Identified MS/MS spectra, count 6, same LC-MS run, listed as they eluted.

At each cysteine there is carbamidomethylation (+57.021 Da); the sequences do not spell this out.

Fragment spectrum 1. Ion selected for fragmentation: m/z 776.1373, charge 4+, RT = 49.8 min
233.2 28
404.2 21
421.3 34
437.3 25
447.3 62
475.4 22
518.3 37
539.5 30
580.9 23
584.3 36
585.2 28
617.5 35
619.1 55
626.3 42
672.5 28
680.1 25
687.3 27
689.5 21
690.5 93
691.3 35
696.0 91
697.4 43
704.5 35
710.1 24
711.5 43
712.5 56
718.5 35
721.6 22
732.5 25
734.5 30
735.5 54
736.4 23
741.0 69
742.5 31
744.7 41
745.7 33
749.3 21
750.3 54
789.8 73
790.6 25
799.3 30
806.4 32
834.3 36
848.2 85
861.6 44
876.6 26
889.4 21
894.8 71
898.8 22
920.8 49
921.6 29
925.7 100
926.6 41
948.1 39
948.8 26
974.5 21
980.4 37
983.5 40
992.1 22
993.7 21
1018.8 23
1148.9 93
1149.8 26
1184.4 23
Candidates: {"FLCTGGVAPYADPNTCKGDSGGPLIIHKR": 0.90}
Formula: C135H213N39O41S2 | Precursor error: -0.7 ppm | Order not fixed by the main ion series: F1-L2, T4-V7, P9-Y10, A11-D12, P13-N14, T15-C16, K17-D19, S20-G22, P23-R29
Fragment annotation: 233.2 a2, 421.3 b3, 539.5 y10++, 617.5 y17+++, 689.5 y13++, 732.5 b14++, 735.5 b7, 736.4 b7 isotope, 789.8 y22+++, 806.4 b8, 876.6 y7, 894.8 y26+++, 925.7 y17++, 948.1 y27+++, 1018.8 y19++, 1148.9 y21++, 1184.4 y22++

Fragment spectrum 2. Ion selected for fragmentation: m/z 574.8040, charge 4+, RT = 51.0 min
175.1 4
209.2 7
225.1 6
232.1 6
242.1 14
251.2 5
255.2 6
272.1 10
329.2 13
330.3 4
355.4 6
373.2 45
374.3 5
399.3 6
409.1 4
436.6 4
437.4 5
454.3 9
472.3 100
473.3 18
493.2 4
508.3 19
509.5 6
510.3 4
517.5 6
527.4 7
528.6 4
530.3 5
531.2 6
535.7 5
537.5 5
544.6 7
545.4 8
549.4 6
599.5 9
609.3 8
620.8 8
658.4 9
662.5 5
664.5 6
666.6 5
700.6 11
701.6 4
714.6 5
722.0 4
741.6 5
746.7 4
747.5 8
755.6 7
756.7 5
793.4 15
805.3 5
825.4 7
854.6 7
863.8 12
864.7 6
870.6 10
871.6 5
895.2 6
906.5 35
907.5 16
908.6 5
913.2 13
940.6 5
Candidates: {"DALHAPGYDKVKDVSEVVTPR": 0.99}
Formula: C101H162N28O33 | Precursor error: +0.4 ppm | Order not fixed by the main ion series: D1-H4, P6-G7, D9-S15
Fragment annotation: 175.1 y1, 272.1 y2, 373.2 y3, 374.3 y3 isotope, 437.4 b4, 454.3 y4-H2O, 472.3 y4, 473.3 y4 isotope, 508.3 b5, 509.5 b5 isotope, 662.5 b7, 700.6 y6, 701.6 y6 isotope, 825.4 b8, 863.8 b16++, 913.2 b17++

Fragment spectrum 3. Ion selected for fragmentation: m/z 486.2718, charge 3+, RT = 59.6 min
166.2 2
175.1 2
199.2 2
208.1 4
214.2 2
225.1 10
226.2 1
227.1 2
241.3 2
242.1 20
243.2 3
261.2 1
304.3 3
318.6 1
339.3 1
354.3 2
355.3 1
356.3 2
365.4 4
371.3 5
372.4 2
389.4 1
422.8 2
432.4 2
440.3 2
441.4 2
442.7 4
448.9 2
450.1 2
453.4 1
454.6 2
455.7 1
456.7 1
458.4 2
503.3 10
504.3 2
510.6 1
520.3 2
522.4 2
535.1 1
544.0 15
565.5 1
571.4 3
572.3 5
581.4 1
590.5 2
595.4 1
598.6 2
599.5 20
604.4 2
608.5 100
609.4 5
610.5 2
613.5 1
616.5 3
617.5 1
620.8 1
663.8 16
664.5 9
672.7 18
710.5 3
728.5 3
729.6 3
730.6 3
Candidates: {"IQELEDLLAKER": 0.99}
Formula: C63H109N17O22 | Precursor error: +0.2 ppm | Order not fixed by the main ion series: L4-E5
Fragment annotation: 175.1 y1, 242.1 b2, 304.3 y2, 354.3 b3-NH3, 371.3 b3, 422.8 y7++, 432.4 y3, 503.3 y4, 544.0 y9++, 599.5 y10-H2O++ or y5-NH3, 608.5 y10++, 616.5 y5, 617.5 y5 isotope, 663.8 y11-H2O++ or y11-NH3++, 672.7 y11++, 710.5 b6-H2O, 728.5 b6, 729.6 y6

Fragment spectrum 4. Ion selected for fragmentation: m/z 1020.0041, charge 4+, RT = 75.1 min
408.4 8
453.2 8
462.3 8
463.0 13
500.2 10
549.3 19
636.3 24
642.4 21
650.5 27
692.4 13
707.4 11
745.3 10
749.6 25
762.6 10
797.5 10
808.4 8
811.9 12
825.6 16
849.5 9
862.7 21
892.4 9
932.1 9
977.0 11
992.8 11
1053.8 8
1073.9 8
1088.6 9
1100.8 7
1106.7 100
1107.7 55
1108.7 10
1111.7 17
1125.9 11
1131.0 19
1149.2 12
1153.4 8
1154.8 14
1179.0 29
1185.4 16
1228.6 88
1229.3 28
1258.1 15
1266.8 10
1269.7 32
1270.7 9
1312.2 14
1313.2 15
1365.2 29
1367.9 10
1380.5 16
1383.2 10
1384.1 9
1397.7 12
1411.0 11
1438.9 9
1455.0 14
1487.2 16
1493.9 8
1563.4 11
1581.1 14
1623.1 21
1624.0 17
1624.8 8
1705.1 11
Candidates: {"GVDVVVGGHSNTFLYTGNPPSKEVPAGQYPFIVTSDDGR": 0.90}
Formula: C182H274N48O59 | Precursor error: -1.0 ppm | Protein match: 5'-nucleotidase ecto (NT5E, A0AC11AXC4) | Taxon: Ovis aries | Order not fixed by the main ion series: G1-Y15, T16-N18, P19-V24, P25-A26, Q28-Y29, P30-F31, D36-R39
Fragment annotation: 462.3 y4, 549.3 y5, 650.5 y6, 749.6 y7, 862.7 y8, 1106.7 y10, 1107.7 y10 isotope, 1131.0 y21++, 1179.0 b23++ or y22-H2O++, 1228.6 b24++, 1266.8 y24++, 1397.7 y12, 1455.0 y13, 1623.1 y15, 1624.0 y15 isotope, 1705.1 y16-NH3

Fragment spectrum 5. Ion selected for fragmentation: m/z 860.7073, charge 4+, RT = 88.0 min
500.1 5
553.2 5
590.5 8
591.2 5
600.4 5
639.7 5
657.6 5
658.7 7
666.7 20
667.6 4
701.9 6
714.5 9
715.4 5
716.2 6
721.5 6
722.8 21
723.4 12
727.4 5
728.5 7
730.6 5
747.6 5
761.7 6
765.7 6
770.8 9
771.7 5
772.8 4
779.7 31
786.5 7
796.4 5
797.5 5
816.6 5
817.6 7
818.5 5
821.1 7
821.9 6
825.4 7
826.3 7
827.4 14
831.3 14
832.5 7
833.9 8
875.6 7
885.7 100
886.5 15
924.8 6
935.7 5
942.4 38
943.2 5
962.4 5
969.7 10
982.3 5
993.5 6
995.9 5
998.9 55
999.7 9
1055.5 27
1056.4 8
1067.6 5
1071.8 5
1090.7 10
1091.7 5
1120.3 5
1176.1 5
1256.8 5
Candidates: {"VEEVDRFSQLQLLLPDSLTTWEIHGVSLSK": 0.90}
Formula: C155H247N39O49 | Precursor error: -1.0 ppm | Order not fixed by the main ion series: V1-R6, F7-S8, L10-Q11, P15-T19, T20-W21, E22-H24, G25-K30
Fragment annotation: 590.5 y6, 666.7 b11++, 728.5 b6, 779.7 b13++ or y14++, 885.7 y16++, 942.4 y17++ or b16++, 962.4 b8, 969.7 y9, 998.9 y18++, 1055.5 y19++, 1090.7 b9, 1091.7 b9 isotope, 1256.8 y11

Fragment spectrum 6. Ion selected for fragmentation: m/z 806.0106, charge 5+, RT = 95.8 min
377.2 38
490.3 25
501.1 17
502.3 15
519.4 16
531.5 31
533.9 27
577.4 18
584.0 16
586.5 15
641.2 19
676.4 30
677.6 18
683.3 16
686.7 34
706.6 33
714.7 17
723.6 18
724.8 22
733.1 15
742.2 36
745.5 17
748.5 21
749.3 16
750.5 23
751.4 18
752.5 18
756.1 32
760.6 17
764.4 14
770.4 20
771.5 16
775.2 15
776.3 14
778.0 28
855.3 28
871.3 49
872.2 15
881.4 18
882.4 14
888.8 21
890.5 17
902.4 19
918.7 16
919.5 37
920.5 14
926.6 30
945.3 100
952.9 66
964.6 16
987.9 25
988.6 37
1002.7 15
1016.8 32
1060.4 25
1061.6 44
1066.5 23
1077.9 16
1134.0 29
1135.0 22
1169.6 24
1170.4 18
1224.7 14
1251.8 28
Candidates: {"FNDLGEENFQGLVLIAFSQYLQQCPFDEHVKLVK": 0.99}
Formula: C185H277N45O54S | Precursor error: +3.3 ppm | Order not fixed by the main ion series: F1-D3, G5-E6, E7-N8, Q10-G11, L12-A16, Q19-Y20, L21-Q23, C24-E28, V30-K34
Fragment annotation: 377.2 b3, 490.3 b4, 586.5 y5, 676.4 b6, 686.7 y11++, 723.6 y6, 871.3 y14++, 902.4 b8-NH3, 919.5 b8, 920.5 b8 isotope, 945.3 y24+++ or b17-H2O++, 1016.8 y16++, 1060.4 y17++, 1066.5 b9, 1134.0 y18++, 1251.8 b11

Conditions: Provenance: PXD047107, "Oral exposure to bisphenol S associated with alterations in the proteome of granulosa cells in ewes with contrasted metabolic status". In terms of species, the sample is from Ovis aries. The study examines how chronic oral bisphenol S exposure (0 or 50 µg/kg/day) affects the granulosa cell proteome of ewes on restricted or well-fed diets, in a 2x2 design with 4 pooled biological replicates per group. Recorded for this sample: strain: Ile-de-France; material: granulosa cells from preovulatory follicles; fraction: gel band 1. The peptides come from proteins digested with trypsin. Instrument | LTQ Orbitrap Velos. MS2 resolution: low (0.5 m/z tolerance).